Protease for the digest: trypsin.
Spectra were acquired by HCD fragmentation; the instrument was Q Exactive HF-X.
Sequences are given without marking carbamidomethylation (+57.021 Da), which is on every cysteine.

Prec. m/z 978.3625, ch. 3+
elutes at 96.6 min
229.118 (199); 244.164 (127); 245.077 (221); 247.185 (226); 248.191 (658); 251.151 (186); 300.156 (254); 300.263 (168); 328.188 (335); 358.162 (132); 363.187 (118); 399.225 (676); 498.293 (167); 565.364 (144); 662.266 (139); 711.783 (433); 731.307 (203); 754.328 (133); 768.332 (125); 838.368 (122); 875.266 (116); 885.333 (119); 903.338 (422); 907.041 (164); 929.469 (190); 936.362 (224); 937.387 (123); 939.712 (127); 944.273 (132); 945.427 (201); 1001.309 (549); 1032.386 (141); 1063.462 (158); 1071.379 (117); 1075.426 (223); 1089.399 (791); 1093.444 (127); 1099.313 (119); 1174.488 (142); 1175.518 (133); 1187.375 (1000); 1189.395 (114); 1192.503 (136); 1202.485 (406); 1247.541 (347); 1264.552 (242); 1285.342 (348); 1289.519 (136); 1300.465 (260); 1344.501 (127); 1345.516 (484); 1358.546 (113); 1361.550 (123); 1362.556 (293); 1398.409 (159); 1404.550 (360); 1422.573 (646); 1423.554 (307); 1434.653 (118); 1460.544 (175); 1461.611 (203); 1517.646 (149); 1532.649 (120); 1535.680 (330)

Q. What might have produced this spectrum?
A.
1) EDLESM[Oxidation]DKEVDDILGEGS[Phospho]DDS[Phospho]DSEK, probability 95%

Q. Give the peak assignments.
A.
245.077,b(2)
300.156,int LGE
358.162,b(3)
363.187,y(3)
399.225,int DILG
662.266,y(6)-H3PO4
711.783,b(12)++
768.332,b(13)++
875.266,y(7)
936.362,y(17)-H3PO4++
937.387,b(17)-H2O++
944.273,y(8)-H3PO4
1001.309,y(9)-H3PO4
1075.426,b(9)-H2O
1093.444,b(9)
1174.488,b(10)-H2O
1187.375,y(11)-H3PO4
1192.503,b(10)
1285.342,y(11)
1289.519,b(11)-H2O
1300.465,y(12)-H3PO4
1398.409,y(12)
1404.550,b(12)-H2O
1422.573,b(12)
1517.646,b(13)-H2O

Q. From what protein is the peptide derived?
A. RNA polymerase II subunit A C-terminal domain phosphatase (CTDP1, Q9Y5B0), residues 852 to 876.

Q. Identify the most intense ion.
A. m/z 1187.375 is identified as y(11)-H3PO4, representing the last 11 residues (GEGSDDSDSEK), charge 1+ after loss of phosphoric acid.

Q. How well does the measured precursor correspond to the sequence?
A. Referenced to the computed m/z of 978.3612, the error is +1.3 ppm.

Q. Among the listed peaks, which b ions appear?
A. b2, b3, b9, b10, b12 and b13.